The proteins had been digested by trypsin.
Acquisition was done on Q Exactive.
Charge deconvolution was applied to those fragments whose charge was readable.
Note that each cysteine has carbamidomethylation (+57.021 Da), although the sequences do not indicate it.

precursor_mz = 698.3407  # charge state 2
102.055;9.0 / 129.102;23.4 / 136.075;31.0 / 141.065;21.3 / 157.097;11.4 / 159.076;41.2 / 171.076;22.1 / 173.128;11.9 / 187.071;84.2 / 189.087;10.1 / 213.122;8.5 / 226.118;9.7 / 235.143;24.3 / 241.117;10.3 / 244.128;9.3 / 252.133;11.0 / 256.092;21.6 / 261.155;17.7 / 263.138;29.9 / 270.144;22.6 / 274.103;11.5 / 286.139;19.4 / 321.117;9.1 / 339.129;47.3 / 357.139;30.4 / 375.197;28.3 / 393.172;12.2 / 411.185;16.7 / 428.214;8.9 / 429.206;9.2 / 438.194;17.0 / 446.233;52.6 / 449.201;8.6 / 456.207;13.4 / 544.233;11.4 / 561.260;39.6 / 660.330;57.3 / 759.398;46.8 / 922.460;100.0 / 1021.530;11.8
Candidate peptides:
  GESTVYVVDANNK [firm, 99%]
PTMs: none
Elemental formula: C59H94N16O23
Calculated monoisotopic mass: 1394.6678 Da
Error: -0.7 ppm
Backbone bonds with an ion: 10 of 12
Order not shown by the fragments: G1-E2, N12-K13
Identified fragments: Imm-E = 102.055 | y1-H2O = 129.102 | Imm-Y = 136.075 | a2 = 159.076 | int ST-H2O = 171.076 | b2 = 187.071 | int ST = 189.087 | int VY-CO = 235.143 | y2-NH3 = 244.128 | b3-H2O = 256.092 | y2 = 261.155 | int VY = 263.138 | b3 = 274.103 | int VDA = 286.139 | b4-H2O = 357.139 | y3 = 375.197 | y4-NH3 = 429.206 | y4 = 446.233 | b5-H2O = 456.207 | y5-NH3 = 544.233 | y5 = 561.260 | y6 = 660.330 | y7 = 759.398 | y8 = 922.460 | y9 = 1021.530